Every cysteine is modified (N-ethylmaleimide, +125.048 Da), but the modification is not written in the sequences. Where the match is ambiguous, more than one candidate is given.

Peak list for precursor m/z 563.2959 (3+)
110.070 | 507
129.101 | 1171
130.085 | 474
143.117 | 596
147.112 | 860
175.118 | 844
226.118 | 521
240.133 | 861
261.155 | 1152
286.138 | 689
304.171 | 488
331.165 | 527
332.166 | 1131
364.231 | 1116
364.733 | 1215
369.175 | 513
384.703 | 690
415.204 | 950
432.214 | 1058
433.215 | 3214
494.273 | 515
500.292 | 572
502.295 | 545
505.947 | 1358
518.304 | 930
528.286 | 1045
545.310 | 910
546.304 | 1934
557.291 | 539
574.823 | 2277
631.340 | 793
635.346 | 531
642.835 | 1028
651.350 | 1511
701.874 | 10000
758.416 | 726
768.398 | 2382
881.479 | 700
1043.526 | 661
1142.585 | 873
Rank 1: DGITH[Oxidation]GPLIHEAAVNK [0.90]
Modifications: oxidation on H5
Explained intensity: 60%
Identified fragments: 110.070 = immonium H, 129.101 = y1-H2O, 130.085 = y1-NH3, 147.112 = y1, 261.155 = y2, 286.138 = b3, 364.231 = internal-LIH, 369.175 = b4-H2O, 384.703 = y7²⁺, 502.295 = y5, 505.947 = y14³⁺, 557.291 = precursor-H2O³⁺, 574.823 = y11²⁺, 631.340 = y6, 642.835 = y12-NH3²⁺, 651.350 = y12²⁺, 701.874 = y13²⁺, 758.416 = y14²⁺, 768.398 = y7, 881.479 = y8

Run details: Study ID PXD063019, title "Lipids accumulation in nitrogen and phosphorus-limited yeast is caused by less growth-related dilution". The study covers Yarrowia lipolytica and Rhodotorula toruloides. Sample conditions: strain: IFO0880; material: cells; method: label-free data-dependent acquisition, Orbitrap Fusion Lumos. Digestion enzyme: trypsin. Fragmented using HCD.